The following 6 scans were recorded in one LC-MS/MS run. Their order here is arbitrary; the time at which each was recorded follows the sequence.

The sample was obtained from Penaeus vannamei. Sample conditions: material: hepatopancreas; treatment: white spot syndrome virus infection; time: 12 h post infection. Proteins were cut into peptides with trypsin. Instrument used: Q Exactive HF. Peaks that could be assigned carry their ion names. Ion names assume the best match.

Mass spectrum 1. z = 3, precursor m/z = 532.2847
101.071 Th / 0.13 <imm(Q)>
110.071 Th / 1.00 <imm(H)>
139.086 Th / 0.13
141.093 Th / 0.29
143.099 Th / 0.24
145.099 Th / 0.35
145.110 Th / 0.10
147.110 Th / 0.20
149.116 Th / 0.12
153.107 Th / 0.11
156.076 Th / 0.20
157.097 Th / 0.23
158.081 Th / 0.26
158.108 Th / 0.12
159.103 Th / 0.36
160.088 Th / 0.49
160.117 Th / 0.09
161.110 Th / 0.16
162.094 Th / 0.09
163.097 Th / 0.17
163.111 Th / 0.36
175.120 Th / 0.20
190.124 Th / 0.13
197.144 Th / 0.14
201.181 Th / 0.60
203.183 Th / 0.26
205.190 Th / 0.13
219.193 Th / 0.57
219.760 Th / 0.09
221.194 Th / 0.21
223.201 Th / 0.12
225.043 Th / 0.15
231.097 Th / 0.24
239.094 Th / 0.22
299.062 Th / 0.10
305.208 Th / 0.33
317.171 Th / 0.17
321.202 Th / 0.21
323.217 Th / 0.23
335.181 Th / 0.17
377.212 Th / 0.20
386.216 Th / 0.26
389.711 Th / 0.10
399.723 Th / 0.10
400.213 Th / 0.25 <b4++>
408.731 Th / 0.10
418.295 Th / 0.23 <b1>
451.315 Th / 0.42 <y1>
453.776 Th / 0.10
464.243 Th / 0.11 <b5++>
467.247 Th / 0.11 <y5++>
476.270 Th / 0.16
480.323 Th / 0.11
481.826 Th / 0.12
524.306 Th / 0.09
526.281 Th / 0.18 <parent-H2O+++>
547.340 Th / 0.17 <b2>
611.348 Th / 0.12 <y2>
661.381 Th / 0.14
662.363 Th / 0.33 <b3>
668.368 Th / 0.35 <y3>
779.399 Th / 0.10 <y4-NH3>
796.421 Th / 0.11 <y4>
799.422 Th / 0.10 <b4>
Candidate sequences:
- (itraq8)-IEN(deam)HQGC(cam)K(itraq8) (almost certain, 99%)
Retention time: 17.9 min

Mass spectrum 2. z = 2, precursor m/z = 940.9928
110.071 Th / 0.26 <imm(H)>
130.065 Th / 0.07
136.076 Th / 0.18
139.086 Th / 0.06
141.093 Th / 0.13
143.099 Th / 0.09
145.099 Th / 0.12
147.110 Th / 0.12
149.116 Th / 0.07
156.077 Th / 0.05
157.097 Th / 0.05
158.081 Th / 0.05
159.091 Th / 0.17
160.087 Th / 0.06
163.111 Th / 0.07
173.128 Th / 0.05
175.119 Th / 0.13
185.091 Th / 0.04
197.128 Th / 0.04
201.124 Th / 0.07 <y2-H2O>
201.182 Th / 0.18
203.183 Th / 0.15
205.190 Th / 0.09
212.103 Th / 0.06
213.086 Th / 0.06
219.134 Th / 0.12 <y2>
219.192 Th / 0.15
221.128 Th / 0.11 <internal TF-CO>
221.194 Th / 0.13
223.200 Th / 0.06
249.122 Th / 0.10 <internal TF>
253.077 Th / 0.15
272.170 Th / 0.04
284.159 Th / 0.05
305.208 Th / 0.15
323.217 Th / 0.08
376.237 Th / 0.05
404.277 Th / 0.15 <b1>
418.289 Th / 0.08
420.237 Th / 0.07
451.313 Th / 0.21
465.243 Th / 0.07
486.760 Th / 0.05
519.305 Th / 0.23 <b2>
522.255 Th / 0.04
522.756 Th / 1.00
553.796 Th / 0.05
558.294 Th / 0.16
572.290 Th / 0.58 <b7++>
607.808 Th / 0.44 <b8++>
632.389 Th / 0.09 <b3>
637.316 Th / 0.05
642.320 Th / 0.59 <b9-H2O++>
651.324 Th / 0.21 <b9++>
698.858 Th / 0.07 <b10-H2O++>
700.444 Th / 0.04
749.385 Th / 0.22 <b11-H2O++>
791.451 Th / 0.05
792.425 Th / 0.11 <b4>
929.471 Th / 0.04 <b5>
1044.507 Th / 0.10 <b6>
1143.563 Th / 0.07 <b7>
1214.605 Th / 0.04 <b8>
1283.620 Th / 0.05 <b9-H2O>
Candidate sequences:
- (itraq8)-VDIC(cam)HDVASITFTV (almost certain, 99%)
Retention time: 53.5 min

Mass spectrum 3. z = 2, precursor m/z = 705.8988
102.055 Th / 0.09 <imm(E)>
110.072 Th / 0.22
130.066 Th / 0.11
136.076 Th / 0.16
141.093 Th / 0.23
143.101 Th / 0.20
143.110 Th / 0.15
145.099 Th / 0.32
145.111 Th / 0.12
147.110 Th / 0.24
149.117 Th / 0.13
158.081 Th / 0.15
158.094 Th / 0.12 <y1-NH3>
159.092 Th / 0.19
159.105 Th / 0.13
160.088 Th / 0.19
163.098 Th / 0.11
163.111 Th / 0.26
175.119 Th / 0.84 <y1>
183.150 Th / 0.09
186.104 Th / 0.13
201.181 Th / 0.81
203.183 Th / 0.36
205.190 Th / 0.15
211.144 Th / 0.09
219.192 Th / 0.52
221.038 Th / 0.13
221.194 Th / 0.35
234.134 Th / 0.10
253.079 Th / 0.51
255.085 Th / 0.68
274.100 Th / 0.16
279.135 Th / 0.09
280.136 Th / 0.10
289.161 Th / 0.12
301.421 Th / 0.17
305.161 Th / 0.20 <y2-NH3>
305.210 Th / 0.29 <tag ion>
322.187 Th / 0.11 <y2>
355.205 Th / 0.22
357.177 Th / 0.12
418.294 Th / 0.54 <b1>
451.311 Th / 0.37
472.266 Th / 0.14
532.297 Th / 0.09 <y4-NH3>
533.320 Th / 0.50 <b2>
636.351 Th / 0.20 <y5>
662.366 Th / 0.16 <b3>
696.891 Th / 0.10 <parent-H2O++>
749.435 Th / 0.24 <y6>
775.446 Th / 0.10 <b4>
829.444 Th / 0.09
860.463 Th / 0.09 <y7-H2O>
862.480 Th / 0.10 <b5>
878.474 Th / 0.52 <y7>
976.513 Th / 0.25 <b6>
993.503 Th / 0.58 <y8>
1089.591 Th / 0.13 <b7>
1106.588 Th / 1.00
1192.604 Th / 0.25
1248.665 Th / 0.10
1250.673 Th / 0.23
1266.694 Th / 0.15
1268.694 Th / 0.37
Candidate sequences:
- (itraq8)-LDELSNIFR (almost certain, 99%)
Retention time: 55.4 min

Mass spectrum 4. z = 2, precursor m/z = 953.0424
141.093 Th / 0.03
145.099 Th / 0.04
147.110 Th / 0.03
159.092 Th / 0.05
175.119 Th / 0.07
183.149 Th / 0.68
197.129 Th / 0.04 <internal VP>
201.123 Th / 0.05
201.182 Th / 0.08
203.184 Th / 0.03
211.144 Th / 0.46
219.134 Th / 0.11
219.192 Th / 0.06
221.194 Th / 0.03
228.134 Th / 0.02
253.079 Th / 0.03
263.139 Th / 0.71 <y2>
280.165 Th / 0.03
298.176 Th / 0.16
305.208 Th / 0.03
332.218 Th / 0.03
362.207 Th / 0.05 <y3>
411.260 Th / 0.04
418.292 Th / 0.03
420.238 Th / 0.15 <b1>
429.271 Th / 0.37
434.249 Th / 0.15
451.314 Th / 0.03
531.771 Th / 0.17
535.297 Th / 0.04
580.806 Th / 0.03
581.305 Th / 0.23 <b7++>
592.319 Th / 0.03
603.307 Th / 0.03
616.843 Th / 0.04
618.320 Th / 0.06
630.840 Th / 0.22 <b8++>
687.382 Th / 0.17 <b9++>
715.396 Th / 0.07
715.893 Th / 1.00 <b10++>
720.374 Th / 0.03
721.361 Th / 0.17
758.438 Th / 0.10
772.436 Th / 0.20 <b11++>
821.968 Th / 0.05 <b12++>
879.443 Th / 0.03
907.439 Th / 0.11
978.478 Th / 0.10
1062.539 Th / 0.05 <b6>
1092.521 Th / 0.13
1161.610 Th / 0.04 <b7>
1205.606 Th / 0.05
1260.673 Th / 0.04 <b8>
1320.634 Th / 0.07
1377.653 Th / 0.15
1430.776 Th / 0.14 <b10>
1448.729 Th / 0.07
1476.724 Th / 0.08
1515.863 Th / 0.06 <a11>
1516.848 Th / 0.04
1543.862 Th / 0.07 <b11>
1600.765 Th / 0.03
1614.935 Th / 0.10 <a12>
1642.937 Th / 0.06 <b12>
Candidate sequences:
- (itraq8)-DLEREDVVLGIVPF (almost certain, 99%)
Retention time: 55.6 min

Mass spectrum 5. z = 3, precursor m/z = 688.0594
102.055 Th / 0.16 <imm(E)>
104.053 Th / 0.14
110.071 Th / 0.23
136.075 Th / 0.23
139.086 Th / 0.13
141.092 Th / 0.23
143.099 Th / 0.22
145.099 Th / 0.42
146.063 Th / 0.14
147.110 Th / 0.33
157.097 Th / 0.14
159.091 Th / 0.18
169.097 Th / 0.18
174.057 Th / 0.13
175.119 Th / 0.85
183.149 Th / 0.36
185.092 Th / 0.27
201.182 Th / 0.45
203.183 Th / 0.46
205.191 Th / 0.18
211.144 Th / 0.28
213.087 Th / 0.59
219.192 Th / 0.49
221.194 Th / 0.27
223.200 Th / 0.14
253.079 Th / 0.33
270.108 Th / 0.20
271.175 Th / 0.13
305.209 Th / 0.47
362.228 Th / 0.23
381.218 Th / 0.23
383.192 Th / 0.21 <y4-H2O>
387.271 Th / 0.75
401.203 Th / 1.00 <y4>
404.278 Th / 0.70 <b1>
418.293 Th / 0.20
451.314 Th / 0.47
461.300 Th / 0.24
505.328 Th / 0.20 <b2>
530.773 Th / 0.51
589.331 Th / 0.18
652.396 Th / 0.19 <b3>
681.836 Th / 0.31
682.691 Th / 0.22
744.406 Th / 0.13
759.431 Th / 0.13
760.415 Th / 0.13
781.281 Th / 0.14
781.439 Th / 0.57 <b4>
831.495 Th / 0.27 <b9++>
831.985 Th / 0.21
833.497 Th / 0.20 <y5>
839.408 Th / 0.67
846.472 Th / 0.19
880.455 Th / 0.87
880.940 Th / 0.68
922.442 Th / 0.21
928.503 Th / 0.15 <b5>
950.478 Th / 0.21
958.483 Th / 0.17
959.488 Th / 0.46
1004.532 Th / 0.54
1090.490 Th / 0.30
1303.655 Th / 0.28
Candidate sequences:
- (itraq8)-VTFEFSTIK(itraq8)PDGL (almost certain, 99%)
Retention time: 52.5 min

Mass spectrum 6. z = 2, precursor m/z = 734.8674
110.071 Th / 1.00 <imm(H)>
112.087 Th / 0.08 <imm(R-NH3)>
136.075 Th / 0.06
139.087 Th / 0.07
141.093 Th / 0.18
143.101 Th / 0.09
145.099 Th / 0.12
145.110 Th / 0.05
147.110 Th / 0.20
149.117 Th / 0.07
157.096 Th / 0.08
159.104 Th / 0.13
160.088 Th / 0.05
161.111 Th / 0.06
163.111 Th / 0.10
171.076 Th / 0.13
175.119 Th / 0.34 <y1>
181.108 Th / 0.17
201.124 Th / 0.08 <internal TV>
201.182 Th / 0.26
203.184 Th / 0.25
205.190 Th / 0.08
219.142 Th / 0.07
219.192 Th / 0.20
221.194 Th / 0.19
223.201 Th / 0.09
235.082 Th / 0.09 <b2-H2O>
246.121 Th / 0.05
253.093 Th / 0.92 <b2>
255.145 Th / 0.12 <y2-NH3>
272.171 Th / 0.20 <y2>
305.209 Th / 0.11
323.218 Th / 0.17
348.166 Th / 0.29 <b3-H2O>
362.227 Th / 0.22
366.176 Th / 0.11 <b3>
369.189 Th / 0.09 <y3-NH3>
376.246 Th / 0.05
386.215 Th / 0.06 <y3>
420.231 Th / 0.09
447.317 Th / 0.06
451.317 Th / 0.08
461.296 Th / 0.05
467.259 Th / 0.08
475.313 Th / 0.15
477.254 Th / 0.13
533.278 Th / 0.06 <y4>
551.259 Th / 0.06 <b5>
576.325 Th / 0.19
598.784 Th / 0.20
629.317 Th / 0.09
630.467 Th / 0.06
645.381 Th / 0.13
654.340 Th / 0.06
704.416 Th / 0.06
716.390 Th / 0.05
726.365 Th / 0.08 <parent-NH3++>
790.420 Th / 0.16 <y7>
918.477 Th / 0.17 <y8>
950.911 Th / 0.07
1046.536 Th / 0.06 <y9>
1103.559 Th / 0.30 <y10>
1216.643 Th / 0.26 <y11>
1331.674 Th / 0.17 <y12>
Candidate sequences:
- HDIGQQGTVFNPR (almost certain, 99%)
Retention time: 26.0 min